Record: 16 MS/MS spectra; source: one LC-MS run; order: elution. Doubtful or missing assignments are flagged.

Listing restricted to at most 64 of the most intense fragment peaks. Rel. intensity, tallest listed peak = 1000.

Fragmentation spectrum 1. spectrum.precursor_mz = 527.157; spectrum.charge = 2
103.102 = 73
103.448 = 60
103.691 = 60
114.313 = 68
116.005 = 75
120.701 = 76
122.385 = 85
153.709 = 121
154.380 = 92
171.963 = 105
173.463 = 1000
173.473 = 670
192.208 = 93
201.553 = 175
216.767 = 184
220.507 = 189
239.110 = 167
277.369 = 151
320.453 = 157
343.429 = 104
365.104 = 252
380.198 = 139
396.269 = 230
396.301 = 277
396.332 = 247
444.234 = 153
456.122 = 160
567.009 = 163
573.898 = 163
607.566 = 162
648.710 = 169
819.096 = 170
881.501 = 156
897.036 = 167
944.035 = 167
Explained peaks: no ion series assigned
Sequence: unassigned

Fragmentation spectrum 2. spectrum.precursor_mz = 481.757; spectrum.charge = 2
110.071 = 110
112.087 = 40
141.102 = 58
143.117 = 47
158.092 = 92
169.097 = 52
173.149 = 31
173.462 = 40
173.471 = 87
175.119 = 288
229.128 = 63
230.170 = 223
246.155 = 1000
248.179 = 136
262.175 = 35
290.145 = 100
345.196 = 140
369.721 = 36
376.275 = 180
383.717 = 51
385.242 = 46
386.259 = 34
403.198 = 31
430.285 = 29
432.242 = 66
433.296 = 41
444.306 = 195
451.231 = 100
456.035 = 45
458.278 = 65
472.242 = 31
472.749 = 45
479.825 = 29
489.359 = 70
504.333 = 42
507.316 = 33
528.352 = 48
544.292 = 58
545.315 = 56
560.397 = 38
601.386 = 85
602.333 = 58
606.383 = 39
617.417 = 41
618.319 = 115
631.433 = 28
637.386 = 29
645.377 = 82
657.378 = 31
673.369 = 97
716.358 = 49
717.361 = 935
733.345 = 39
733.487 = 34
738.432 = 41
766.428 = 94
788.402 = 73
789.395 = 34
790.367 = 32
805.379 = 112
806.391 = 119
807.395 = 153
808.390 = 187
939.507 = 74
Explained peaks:
m/z 175.119: y1 +R
m/z 246.155: y2 +A
m/z 618.319: y6
m/z 345.196: b1 +[+229.1629]-D
m/z 458.278: b2 +L
m/z 545.315: b3 +S
m/z 602.333: b4 +G
m/z 717.361: b5 +D
m/z 788.402: b6 +A
m/z 158.092: y1-17
m/z 229.128: y2-17
m/z 430.285: a2
m/z 472.749: precursor-18^2+
m/z 112.087: imm R-17
m/z 230.170: intact tag
Sequence: [+229.1629]-DLSGDAR
Chance of being right: 80%
Other contenders: none of these (prob. 20%)

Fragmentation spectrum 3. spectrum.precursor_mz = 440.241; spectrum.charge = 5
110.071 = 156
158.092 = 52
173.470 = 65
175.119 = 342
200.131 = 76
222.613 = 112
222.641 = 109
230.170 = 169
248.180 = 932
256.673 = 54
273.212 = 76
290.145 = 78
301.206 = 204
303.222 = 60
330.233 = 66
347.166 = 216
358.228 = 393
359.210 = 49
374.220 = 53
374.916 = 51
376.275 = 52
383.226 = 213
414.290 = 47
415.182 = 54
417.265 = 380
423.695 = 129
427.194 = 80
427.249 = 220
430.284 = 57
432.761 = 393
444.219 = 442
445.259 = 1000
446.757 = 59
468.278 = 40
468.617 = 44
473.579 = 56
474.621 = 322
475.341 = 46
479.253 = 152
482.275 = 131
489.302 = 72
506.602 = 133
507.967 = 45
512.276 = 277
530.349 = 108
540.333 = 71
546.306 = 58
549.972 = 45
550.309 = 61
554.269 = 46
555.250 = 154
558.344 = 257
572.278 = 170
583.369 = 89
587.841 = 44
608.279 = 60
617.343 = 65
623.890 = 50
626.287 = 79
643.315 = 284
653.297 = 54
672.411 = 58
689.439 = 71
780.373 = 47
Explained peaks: no ion series assigned
Sequence: unknown

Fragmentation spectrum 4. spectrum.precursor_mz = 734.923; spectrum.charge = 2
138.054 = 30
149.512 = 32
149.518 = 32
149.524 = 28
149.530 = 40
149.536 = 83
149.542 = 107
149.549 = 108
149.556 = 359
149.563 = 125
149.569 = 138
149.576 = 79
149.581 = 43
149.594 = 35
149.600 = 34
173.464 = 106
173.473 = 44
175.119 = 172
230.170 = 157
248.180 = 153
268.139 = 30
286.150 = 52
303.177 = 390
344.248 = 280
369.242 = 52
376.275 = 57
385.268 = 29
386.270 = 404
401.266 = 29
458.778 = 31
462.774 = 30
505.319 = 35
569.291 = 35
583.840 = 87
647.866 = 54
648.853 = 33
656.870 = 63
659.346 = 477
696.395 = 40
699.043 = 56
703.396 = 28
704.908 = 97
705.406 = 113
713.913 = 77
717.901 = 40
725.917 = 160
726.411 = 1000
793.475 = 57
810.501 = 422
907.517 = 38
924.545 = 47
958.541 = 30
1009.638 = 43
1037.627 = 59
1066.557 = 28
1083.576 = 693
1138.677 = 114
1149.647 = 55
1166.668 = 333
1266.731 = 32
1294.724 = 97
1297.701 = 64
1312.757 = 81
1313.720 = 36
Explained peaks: no ion series assigned
Sequence: not identified

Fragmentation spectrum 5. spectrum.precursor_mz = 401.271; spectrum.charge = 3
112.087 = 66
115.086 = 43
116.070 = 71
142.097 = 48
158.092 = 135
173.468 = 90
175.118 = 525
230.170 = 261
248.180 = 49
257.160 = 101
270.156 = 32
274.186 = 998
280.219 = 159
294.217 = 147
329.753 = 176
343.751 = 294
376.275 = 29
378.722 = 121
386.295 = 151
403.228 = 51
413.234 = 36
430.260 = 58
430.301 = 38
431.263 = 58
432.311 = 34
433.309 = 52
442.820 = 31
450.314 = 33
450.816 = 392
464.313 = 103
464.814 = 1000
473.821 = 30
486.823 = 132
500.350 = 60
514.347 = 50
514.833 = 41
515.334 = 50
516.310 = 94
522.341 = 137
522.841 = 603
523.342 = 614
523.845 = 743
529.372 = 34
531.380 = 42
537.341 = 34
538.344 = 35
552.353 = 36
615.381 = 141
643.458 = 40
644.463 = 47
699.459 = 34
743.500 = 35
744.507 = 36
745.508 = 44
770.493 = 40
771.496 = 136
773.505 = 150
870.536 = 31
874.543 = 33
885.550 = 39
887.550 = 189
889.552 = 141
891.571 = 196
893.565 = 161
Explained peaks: no ion series assigned
Sequence: unknown

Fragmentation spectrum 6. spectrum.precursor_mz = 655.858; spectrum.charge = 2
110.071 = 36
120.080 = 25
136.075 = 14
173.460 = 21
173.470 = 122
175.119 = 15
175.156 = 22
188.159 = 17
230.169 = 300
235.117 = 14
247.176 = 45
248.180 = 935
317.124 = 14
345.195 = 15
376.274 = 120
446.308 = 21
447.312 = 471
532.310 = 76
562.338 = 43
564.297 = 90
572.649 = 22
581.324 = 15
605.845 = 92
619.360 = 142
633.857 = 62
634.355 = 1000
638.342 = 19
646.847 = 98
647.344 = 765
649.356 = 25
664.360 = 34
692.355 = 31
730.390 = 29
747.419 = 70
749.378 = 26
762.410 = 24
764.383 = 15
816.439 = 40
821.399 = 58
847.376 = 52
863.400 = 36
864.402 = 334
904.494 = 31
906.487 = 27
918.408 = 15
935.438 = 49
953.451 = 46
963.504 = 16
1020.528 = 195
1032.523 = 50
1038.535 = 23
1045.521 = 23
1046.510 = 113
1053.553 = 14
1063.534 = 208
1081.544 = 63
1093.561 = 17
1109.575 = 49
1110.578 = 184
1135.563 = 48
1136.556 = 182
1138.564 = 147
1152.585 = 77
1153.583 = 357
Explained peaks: no ion series assigned
Sequence: unidentified

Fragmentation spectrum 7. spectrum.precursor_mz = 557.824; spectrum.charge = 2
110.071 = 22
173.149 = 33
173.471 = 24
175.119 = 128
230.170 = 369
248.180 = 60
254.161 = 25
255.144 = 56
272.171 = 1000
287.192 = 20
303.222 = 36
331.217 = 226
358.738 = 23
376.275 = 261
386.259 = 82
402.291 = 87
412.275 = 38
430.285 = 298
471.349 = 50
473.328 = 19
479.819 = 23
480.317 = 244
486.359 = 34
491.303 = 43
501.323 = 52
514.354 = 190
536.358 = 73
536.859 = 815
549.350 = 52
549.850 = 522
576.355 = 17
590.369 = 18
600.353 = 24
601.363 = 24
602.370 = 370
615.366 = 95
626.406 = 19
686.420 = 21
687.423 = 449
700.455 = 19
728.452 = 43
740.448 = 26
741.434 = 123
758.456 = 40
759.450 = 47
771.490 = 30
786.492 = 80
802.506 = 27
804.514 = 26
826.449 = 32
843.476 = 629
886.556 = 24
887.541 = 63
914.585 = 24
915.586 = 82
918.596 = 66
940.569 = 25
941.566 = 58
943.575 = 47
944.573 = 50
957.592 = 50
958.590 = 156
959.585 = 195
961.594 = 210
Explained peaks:
m/z 175.119: y1 +R
m/z 272.171: y2 +P
m/z 331.217: b1 +[+229.1629]-T
m/z 430.285: b2 +V
m/z 501.323: b3 +A
m/z 615.366: b4 +N
m/z 728.452: b5 +I
m/z 843.476: b6 +D
m/z 254.161: y2-18
m/z 255.144: y2-17
m/z 412.275: b2-18
m/z 826.449: b6-17
m/z 303.222: a1
m/z 402.291: a2
m/z 473.328: a3
m/z 700.455: a5
m/z 230.170: intact tag
Sequence: [+229.1629]-TVANIDPR
Chance of being right: 90%
Molecular formula: C45[13C]4H84N13[15N]O15
Theoretical neutral mass: 1113.6345 Da
Protein match: RNA helicase (CTHT_0023700, G0S512)
Order not shown by the fragments: none

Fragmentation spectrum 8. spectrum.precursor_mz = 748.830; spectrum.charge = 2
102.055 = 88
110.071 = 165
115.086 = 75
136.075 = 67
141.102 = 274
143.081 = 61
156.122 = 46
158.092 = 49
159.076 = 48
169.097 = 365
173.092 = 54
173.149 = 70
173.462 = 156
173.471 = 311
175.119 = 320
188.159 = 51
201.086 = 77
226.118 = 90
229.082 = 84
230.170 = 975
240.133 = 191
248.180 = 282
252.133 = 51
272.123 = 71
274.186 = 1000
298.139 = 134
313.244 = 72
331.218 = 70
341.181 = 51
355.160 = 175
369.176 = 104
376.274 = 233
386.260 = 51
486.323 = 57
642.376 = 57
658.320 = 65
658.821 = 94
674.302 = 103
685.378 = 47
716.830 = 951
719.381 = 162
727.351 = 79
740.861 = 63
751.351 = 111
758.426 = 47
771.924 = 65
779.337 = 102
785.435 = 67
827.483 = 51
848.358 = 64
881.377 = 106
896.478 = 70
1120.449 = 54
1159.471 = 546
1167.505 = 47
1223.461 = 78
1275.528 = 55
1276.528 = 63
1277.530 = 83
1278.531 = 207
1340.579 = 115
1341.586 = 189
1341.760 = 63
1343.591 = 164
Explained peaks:
m/z 175.119: y1 +R
m/z 274.186: y2 +V
m/z 1120.449: y8
m/z 1223.461: b7
m/z 158.092: y1-17
m/z 779.337: y6-18
m/z 1159.471: b7-64
m/z 716.830: precursor-64^2+
m/z 136.075: imm Y
m/z 230.170: intact tag
Sequence: [+229.1629]-M[+15.9949]C[+57.0215]YNMYDVR
Chance of being right: 40%
Other contenders: none of these (prob. 60%)

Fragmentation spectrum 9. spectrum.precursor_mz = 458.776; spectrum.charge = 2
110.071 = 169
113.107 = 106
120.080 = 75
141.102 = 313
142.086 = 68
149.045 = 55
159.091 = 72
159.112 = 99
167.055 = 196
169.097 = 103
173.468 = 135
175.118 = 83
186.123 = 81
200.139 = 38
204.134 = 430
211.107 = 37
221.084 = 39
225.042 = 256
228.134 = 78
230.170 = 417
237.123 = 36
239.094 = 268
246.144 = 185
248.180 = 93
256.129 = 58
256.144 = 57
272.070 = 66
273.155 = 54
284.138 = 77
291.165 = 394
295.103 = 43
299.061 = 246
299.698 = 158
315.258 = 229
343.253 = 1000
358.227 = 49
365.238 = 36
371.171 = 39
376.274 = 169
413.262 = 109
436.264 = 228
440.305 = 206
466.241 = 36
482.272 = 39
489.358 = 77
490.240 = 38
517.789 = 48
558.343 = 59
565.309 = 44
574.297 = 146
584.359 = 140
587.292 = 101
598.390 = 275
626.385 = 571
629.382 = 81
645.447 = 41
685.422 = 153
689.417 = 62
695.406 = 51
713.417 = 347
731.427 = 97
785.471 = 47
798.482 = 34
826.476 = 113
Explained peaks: no ion series assigned
Sequence: unassigned

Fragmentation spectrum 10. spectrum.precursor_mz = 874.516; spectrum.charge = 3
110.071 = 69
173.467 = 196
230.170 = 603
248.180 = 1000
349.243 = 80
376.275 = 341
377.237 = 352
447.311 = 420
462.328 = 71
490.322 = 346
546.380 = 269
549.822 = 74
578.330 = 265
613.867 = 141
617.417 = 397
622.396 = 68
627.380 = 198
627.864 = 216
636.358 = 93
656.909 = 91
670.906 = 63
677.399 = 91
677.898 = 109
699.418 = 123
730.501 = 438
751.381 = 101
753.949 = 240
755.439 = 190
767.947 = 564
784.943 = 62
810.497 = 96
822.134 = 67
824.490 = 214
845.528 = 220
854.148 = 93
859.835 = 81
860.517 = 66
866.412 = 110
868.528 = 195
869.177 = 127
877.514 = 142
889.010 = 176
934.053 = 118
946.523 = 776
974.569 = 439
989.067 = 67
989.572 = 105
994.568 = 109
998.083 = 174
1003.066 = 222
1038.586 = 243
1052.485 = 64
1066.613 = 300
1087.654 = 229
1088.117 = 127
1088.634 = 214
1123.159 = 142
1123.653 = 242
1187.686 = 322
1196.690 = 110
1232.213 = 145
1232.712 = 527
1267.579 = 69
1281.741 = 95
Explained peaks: no ion series assigned
Sequence: unknown

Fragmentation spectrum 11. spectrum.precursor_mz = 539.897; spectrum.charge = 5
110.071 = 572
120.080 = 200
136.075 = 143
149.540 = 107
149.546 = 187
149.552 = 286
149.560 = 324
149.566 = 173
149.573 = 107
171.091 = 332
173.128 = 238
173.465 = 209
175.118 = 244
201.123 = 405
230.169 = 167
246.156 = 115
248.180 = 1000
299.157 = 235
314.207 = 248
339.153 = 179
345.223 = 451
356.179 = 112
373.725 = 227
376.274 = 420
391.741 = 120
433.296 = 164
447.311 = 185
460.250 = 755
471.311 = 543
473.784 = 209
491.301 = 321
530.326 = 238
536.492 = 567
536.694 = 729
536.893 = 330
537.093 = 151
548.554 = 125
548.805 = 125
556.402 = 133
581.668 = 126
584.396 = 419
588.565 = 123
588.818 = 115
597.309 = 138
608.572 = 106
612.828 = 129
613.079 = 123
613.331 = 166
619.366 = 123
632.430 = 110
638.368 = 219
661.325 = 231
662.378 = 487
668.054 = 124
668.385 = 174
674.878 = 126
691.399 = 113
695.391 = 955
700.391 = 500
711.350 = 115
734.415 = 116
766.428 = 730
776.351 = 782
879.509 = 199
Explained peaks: no ion series assigned
Sequence: no reliable match

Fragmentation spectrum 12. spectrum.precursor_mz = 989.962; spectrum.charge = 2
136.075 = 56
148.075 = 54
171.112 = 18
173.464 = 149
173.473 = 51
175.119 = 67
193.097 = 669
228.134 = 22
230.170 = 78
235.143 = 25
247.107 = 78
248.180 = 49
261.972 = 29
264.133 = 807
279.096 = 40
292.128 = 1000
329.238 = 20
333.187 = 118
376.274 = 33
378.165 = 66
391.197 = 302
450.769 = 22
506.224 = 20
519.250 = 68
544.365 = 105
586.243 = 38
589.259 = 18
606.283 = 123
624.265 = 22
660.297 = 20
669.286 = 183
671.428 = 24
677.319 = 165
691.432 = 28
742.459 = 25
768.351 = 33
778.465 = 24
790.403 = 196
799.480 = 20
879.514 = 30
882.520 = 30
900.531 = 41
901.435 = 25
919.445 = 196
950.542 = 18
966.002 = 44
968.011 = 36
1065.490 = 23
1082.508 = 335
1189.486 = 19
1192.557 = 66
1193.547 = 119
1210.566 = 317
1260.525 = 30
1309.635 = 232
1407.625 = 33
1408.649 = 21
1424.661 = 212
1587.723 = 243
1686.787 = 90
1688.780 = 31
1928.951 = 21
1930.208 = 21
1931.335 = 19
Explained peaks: no ion series assigned
Sequence: none found

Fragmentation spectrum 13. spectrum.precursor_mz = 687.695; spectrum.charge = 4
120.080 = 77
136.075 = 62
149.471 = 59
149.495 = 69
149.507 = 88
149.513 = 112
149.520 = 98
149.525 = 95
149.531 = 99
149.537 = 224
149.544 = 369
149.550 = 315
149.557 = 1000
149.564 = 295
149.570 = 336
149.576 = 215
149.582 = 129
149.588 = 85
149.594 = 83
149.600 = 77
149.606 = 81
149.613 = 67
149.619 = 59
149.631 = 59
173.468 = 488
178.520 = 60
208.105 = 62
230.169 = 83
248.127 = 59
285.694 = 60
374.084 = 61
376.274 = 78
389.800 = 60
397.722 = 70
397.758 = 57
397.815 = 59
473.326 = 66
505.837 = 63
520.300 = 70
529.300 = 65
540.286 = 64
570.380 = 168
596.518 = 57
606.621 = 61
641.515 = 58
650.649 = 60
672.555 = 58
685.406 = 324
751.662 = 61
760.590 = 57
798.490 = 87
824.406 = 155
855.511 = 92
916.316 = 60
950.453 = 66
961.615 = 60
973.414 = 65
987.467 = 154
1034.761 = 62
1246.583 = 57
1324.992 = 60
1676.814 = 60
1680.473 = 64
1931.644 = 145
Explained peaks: no ion series assigned
Sequence: no peptide assigned

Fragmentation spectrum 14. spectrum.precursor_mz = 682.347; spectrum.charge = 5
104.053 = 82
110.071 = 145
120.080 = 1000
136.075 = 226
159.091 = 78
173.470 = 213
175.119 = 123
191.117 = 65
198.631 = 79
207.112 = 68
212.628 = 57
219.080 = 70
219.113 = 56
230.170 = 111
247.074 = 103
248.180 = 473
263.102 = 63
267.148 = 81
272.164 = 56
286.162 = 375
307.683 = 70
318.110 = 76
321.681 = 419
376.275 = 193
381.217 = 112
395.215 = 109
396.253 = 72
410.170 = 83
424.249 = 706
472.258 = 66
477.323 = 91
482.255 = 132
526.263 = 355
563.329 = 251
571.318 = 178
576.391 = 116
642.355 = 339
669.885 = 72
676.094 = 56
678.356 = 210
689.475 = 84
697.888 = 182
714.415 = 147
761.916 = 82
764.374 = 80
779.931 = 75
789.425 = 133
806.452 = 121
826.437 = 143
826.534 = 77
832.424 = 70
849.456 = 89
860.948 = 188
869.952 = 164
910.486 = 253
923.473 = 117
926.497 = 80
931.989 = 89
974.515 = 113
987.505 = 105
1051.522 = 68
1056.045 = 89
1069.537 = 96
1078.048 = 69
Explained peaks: no ion series assigned
Sequence: no peptide assigned

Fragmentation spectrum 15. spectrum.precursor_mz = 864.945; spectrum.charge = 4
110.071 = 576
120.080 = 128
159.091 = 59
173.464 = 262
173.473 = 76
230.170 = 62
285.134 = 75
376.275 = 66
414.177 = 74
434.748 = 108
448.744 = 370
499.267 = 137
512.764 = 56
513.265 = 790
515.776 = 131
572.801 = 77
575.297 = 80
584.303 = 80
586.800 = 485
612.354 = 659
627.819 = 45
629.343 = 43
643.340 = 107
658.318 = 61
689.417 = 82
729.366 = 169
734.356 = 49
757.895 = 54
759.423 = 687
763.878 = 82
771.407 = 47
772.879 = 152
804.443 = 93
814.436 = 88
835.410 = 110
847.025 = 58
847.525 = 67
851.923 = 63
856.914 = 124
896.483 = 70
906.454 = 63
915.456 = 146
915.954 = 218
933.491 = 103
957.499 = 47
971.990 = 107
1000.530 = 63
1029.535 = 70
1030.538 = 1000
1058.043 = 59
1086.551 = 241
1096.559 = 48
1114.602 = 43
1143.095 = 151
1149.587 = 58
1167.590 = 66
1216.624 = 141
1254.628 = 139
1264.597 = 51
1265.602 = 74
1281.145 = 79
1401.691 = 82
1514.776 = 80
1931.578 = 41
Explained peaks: no ion series assigned
Sequence: not identified

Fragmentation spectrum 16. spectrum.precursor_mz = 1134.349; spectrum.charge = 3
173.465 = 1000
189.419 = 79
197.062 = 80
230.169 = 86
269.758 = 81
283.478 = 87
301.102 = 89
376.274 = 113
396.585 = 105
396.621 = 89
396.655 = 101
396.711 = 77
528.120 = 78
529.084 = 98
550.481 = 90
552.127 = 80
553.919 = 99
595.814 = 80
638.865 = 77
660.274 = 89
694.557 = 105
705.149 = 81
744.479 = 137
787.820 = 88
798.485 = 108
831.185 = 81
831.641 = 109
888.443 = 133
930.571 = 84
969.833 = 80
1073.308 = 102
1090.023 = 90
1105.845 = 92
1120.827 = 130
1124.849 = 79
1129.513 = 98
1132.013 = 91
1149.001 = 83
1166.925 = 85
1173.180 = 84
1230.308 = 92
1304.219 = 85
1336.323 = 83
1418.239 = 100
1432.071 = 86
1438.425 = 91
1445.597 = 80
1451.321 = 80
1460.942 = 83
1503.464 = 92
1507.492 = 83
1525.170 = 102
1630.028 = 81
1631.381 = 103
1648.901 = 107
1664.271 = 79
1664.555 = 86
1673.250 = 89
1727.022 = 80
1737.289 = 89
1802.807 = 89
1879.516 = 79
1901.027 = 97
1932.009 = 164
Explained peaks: no ion series assigned
Sequence: unassigned

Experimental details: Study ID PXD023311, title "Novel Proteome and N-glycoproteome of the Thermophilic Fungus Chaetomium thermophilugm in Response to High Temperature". Organism: Thermochaetoides thermophila. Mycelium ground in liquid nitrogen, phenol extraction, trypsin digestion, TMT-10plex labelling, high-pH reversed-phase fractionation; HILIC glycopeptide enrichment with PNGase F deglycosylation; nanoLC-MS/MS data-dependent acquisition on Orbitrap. Sample conditions: strain: CGMCC 3.17990; material: mycelium; medium: CCM medium; time: 3 days growth; temperature: 30, 50 and 55 °C mixed in one TMT set; fraction: 2. Cleaved with trypsin. Run on Q Exactive Plus, fragmented with HCD.